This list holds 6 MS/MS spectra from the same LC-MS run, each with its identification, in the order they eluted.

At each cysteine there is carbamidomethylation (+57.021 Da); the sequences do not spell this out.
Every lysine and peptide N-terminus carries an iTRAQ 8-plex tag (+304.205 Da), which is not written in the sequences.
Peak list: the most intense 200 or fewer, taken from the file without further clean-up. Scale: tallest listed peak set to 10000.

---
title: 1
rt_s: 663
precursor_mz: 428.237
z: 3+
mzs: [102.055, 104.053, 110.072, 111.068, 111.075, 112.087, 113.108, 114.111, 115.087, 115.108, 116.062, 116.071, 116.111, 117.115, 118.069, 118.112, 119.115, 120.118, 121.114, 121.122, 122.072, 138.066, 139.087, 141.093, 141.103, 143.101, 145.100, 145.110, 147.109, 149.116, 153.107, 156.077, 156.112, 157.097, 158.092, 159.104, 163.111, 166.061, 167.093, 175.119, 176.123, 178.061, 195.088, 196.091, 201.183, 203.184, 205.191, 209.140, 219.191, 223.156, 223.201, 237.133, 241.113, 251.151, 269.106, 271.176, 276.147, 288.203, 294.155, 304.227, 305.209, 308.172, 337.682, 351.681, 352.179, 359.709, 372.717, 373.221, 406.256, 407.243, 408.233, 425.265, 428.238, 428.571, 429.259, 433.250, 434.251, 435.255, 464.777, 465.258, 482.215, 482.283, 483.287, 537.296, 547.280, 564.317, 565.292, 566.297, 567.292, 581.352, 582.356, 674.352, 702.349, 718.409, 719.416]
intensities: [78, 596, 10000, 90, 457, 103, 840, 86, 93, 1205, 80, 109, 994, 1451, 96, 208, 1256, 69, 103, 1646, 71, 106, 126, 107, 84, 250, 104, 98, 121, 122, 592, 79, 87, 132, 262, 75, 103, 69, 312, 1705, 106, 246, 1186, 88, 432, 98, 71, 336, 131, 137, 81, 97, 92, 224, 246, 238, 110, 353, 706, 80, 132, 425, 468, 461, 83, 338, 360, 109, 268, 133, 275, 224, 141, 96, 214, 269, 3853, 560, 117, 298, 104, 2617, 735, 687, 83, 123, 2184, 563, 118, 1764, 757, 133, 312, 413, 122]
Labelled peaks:
y1+ 175.119
y2+ 288.203
y3+ 425.265
y4+ 482.283
y5+ 581.352
y6+ 718.409
y6++ 359.709
b1+ 434.251
b2+ 565.292
b3+ 702.349
b3++ 351.681
y1-NH3+ 158.092
y2-NH3+ 271.176
y3-NH3+ 408.233
y4-NH3+ 465.258
b2-H2O+ 547.280
a1+ 406.256
a2+ 537.296
p+++ 428.238
VG internal 157.097
GH-CO internal 167.093
GH internal 195.088
HV-CO internal 209.140
HL-CO internal 223.156
HV internal 237.133
MH-CO internal 241.113
HL internal 251.151
MH internal 269.106
HVG internal 294.155
GHL internal 308.172
VGHL internal 407.243
imm(E) 102.055
imm(M) 104.053
imm(H) 110.072
imm(R-NH3) 112.087
reporter 113.108
reporter 114.111
reporter 115.108
reporter 116.111
reporter 117.115
reporter 118.112
reporter 119.115
reporter 120.118
reporter 121.114
reporter 121.122
imm(H) iso1 111.075
y1+ iso1 176.123
GH internal iso1 196.091
p+++ iso1 428.571
b1+ iso1 435.255
y4+ iso1 483.287
b2+ iso1 566.297
y5+ iso1 582.356
y6+ iso1 719.416
Proposed sequence: EMHVGHLR
Estimated confidence: 99%

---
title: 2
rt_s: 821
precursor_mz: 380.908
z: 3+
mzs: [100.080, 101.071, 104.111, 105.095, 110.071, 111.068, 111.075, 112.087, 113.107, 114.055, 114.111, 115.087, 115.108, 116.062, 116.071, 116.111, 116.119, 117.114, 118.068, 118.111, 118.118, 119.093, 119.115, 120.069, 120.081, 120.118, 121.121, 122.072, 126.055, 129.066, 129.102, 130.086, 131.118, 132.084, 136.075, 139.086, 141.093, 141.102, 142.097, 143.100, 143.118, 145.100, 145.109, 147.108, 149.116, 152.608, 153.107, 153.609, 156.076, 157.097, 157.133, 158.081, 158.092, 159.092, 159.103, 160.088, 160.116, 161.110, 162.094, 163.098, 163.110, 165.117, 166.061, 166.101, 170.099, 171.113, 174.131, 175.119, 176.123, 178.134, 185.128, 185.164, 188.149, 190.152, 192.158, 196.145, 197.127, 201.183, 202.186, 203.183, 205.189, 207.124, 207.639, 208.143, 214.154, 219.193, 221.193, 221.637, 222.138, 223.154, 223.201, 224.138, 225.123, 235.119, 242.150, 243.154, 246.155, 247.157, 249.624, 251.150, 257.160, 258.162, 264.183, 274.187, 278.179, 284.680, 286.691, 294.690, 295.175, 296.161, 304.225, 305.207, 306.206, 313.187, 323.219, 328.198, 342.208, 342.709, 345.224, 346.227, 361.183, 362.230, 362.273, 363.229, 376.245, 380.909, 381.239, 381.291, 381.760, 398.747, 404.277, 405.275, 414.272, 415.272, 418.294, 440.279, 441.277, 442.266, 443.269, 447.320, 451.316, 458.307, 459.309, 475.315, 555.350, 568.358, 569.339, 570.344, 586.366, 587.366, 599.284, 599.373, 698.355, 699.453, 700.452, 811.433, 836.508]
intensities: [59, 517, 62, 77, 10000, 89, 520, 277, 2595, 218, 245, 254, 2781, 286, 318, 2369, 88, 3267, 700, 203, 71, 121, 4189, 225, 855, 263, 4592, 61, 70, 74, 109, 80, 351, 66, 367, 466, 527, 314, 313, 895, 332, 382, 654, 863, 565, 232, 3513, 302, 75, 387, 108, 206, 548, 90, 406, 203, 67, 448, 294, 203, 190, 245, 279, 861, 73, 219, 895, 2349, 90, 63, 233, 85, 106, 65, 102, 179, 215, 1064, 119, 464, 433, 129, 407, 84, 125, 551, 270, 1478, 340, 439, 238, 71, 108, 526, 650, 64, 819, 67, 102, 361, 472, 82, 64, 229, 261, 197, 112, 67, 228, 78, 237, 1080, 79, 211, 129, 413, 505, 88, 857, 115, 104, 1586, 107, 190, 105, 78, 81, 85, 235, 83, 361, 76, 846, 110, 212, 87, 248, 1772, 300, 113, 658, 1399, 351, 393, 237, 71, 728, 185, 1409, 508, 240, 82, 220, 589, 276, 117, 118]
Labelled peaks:
y1+ 175.119
y2+ 274.187
y3+ 345.224
y4+ 458.307
y5+ 586.366
y6+ 699.453
b1+ 442.266
b1++ 221.637
b2+ 555.350
b2++ 278.179
b3++ 342.208
b4++ 398.747
y1-NH3+ 158.092
y2-NH3+ 257.160
y3-NH3+ 328.198
y4-NH3+ 441.277
y5-NH3+ 569.339
a1+ 414.272
p+++ 380.909
AV-CO internal 143.118
LA-CO internal 157.133
AV internal 171.113
LA internal 185.128
LQ-CO internal 214.154
LQ internal 242.150
QLA internal 313.187
imm(Q) 101.071
imm(H) 110.071
imm(R-NH3) 112.087
reporter 113.107
reporter 114.111
reporter 115.108
reporter 116.111
reporter 116.119
reporter 117.114
reporter 118.111
reporter 118.118
reporter 119.115
reporter 120.118
reporter 121.121
imm(H) iso1 111.075
y1+ iso1 176.123
b1++ iso1 222.138
LQ internal iso1 243.154
y2-NH3+ iso1 258.162
b3++ iso1 342.709
y3+ iso1 346.227
a1+ iso1 415.272
b1+ iso1 443.269
y4+ iso1 459.309
y5-NH3+ iso1 570.344
y5+ iso1 587.366
y6+ iso1 700.452
Proposed sequence: HLQLAVR
Estimated confidence: 99%

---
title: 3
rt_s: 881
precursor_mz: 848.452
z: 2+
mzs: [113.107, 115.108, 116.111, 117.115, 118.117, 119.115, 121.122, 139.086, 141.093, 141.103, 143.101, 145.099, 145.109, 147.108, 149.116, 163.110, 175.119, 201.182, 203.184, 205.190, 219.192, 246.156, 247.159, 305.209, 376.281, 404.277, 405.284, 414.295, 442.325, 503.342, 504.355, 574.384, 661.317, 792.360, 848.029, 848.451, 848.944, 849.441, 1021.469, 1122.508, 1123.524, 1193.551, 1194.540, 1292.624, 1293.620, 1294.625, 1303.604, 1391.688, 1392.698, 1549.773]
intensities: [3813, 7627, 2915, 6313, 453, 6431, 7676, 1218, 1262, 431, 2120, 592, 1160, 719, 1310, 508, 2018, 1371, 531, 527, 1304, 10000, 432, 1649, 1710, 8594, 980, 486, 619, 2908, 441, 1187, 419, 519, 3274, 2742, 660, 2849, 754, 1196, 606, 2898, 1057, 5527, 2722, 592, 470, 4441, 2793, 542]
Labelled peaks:
y1+ 175.119
y2+ 246.156
y6+ 661.317
y7+ 792.360
y9+ 1021.469
y10+ 1122.508
y11+ 1193.551
y12+ 1292.624
b1+ 404.277
b2+ 503.342
b3+ 574.384
a1+ 376.281
p++ 848.451
cleaved tag 305.209
reporter 113.107
reporter 115.108
reporter 116.111
reporter 117.115
reporter 118.117
reporter 119.115
reporter 121.122
y2+ iso1 247.159
b1+ iso1 405.284
y12+ iso1 1293.620
y12+ iso2 1294.625
Proposed sequence: VVATTQMQATDAR
Estimated confidence: 99%

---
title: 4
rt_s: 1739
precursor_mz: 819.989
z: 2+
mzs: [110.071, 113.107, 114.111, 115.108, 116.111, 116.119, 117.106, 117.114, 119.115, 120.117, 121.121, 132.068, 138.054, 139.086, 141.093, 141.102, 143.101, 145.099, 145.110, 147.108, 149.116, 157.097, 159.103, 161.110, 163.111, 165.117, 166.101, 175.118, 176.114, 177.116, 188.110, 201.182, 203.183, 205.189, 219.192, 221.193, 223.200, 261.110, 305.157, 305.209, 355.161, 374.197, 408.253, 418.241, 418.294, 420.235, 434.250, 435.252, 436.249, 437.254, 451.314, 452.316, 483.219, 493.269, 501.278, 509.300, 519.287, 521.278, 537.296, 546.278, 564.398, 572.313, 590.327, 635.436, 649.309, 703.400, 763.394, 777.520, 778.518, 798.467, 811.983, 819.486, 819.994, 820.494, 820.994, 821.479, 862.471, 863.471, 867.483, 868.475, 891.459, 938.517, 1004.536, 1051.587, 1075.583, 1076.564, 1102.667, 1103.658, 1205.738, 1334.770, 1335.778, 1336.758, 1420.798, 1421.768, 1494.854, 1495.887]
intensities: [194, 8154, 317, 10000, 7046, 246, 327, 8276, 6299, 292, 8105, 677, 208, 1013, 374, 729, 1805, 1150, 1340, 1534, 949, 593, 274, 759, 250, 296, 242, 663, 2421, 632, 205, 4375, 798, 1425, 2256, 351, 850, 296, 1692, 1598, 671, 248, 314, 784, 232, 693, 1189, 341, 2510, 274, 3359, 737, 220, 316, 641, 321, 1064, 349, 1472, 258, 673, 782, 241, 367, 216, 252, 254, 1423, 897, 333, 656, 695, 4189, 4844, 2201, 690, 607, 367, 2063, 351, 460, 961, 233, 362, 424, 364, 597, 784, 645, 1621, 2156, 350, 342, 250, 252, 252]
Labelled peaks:
y1+ 451.314
y2+ 564.398
y3+ 635.436
y7+ 1102.667
b1+ 436.249
b2+ 537.296
b4+ 763.394
b5+ 891.459
b6+ 1004.536
b7+ 1075.583
b2-H2O+ 519.287
a1+ 408.253
a2+ 509.300
cleaved tag 305.209
reporter 113.107
reporter 114.111
reporter 115.108
reporter 116.111
reporter 116.119
reporter 117.106
reporter 117.114
reporter 119.115
reporter 120.117
reporter 121.121
b1+ iso1 437.254
y1+ iso1 452.316
Proposed sequence: MTPEQLAIK
Estimated confidence: 99%

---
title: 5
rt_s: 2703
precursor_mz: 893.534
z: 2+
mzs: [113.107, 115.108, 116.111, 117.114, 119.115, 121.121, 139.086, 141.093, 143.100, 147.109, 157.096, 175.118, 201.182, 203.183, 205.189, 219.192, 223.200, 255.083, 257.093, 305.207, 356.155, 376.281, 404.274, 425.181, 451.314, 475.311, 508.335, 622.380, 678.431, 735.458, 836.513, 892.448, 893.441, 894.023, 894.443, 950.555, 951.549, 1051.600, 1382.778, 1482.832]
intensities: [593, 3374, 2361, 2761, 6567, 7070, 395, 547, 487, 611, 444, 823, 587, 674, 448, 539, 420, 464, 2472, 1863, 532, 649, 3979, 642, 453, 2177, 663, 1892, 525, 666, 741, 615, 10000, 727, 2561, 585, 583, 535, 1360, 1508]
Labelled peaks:
y1+ 451.314
y2+ 508.335
y4+ 678.431
y9+ 1051.600
y12+ 1382.778
b1+ 404.274
b2+ 475.311
b3+ 622.380
b4+ 735.458
b5+ 836.513
b7+ 950.555
a1+ 376.281
cleaved tag 305.207
reporter 113.107
reporter 115.108
reporter 116.111
reporter 117.114
reporter 119.115
reporter 121.121
Proposed sequence: VAFITGGGTGLGK
Estimated confidence: 99%

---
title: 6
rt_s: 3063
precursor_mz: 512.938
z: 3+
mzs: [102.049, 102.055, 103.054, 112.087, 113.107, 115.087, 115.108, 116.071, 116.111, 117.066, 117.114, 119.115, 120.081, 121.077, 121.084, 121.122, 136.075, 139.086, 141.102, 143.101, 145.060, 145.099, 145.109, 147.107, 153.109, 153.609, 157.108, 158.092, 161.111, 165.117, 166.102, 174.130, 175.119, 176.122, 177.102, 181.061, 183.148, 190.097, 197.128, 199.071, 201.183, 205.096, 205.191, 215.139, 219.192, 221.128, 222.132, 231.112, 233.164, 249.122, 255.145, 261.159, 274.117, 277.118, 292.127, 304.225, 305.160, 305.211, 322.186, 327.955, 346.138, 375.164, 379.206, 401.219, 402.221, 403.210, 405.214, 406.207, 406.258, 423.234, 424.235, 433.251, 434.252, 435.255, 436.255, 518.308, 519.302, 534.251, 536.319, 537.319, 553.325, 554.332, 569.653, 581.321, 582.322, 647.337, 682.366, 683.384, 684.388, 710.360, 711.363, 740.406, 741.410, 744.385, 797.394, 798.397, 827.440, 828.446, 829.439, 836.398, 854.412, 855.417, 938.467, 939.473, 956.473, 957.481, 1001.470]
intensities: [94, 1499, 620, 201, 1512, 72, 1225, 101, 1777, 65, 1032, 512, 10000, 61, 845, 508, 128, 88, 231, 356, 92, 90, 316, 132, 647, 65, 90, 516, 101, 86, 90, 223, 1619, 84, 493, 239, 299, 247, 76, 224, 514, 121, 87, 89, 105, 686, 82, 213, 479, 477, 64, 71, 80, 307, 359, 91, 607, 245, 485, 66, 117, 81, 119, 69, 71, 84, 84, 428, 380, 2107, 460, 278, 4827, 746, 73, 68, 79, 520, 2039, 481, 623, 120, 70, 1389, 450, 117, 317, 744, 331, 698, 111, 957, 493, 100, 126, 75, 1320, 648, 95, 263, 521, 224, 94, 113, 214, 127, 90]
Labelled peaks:
y1+ 175.119
y2+ 322.186
y3+ 423.234
y4+ 536.319
y5+ 683.384
y6+ 740.406
y7+ 827.440
y8+ 956.473
b1+ 434.252
b2+ 581.321
b3+ 710.360
b4+ 797.394
b5+ 854.412
b6+ 1001.470
y1-H2O+ 157.108
y1-NH3+ 158.092
y2-NH3+ 305.160
y3-NH3+ 406.207
y4-H2O+ 518.308
y7-H2O++ 405.214
y8-H2O+ 938.467
b5-H2O+ 836.398
a1+ 406.258
a2+ 553.325
a3+ 682.366
SG-CO internal 117.066
SG internal 145.060
GF-CO internal 177.102
IT-H2O internal 197.128
GF internal 205.096
IT internal 215.139
TF-CO internal 221.128
TF-H2O internal 231.112
FI-CO internal 233.164
TF internal 249.122
FI internal 261.159
SGF-H2O internal 274.117
FE internal 277.118
SGF internal 292.127
imm(E) 102.055
imm(R-NH3) 112.087
cleaved tag 305.211
reporter 113.107
reporter 115.108
reporter 116.111
reporter 117.114
reporter 119.115
reporter 121.122
y1+ iso1 176.122
TF-CO internal iso1 222.132
y3+ iso1 424.235
b1+ iso1 435.255
b1+ iso2 436.255
y4+ iso1 537.319
a2+ iso1 554.332
b2+ iso1 582.322
y5+ iso1 684.388
b3+ iso1 711.363
y6+ iso1 741.410
b4+ iso1 798.397
y7+ iso1 828.446
b5+ iso1 855.417
y8+ iso1 957.481
Proposed sequence: EFESGFITFR
Estimated confidence: 99%

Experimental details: Proteins were subjected to digestion with trypsin. The instrument used was Q Exactive.